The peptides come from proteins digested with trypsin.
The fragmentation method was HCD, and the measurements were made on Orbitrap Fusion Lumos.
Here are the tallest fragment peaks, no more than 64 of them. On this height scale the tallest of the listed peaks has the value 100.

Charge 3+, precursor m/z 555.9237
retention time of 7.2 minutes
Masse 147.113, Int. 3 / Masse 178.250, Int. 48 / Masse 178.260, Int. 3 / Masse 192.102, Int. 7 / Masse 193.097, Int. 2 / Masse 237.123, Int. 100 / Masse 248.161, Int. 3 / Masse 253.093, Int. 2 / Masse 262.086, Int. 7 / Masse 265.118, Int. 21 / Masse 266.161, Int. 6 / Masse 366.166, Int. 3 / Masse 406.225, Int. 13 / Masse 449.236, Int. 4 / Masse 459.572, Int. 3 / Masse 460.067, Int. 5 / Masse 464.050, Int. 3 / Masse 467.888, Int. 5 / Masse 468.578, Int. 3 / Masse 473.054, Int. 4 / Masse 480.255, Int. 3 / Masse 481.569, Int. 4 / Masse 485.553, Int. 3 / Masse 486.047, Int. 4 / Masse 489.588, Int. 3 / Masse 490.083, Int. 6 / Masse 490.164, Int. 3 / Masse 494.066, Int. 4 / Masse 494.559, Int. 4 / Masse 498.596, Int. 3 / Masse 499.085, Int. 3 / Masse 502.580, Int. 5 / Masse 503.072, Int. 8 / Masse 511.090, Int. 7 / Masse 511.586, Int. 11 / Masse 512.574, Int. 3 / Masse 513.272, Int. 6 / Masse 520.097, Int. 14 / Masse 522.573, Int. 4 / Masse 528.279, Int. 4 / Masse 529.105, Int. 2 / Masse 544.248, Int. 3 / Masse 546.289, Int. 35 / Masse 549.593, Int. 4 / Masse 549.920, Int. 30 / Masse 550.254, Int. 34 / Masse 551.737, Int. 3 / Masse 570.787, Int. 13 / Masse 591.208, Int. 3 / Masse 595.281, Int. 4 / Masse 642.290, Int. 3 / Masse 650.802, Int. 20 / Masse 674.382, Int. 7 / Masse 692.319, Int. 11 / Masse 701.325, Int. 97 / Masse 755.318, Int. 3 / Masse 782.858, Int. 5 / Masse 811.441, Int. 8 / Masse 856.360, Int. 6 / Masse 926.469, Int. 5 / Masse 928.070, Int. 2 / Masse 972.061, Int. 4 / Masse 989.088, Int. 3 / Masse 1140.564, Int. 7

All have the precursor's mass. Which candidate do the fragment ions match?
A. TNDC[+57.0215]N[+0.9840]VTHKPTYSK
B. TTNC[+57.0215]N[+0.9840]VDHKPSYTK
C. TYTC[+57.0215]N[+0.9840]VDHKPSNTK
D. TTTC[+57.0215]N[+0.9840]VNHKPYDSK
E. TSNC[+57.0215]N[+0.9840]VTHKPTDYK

Option C: TYTC[+57.0215]N[+0.9840]VDHKPSNTK.

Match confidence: 99%
Assigned peaks: 147.113 -> y1, 248.161 -> y2, 449.236 -> y4, 546.289 -> y5, 674.382 -> y6, 811.441 -> y7, 406.225 -> y7++, 926.469 -> y8, 513.272 -> y9++, 1140.564 -> y10, 570.787 -> y10++, 650.802 -> y11++, 701.325 -> y12++, 467.888 -> y12+++, 782.858 -> y13++, 265.118 -> b2, 366.166 -> b3, 528.279 -> y5-H2O, 642.290 -> y11-NH3++, 692.319 -> y12-H2O++, 551.737 -> b9-H2O++, 237.123 -> a2, 549.920 -> prec-H2O+++, 253.093 -> int DH, 262.086 -> int TC[+57.0215], 266.161 -> int HK, 480.255 -> int VDHK, 490.164 -> int C[+57.0215]N[+0.9840]VD, 550.254 -> prec-H2O+++ M+1